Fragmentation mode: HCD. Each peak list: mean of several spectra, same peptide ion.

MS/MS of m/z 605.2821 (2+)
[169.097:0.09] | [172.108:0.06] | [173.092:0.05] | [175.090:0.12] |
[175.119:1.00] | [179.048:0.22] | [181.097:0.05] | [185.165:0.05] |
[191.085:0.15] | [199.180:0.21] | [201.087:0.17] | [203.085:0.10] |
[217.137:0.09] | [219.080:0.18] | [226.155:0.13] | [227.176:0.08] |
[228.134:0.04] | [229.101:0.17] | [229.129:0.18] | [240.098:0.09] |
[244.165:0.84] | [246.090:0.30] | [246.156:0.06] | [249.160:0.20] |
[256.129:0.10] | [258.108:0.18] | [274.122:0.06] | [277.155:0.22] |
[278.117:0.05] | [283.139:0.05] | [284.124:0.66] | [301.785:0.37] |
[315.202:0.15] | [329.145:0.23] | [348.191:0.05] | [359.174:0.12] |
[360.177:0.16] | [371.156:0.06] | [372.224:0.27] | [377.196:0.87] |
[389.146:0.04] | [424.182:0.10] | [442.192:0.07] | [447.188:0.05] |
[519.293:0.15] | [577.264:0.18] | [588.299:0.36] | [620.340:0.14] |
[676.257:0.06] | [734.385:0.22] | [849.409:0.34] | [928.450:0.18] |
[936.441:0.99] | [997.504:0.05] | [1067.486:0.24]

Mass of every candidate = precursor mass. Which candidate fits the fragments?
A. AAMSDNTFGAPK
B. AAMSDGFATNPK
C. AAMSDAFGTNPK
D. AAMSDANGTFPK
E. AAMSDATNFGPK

Selected: A, AAMSDNTFGAPK. Counting the matched b and y ions gives 10 for A, 6 for B, 6 for C, 6 for D and 6 for E.

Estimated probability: 99%
Identified fragments: y2-H2O at 226.155, y2 at 244.165, b3 at 274.122, y3 at 315.202, y4 at 372.224, y5 at 519.293, y6 at 620.340, y7 at 734.385, y8 at 849.409, y9 at 936.441, y10 at 1067.486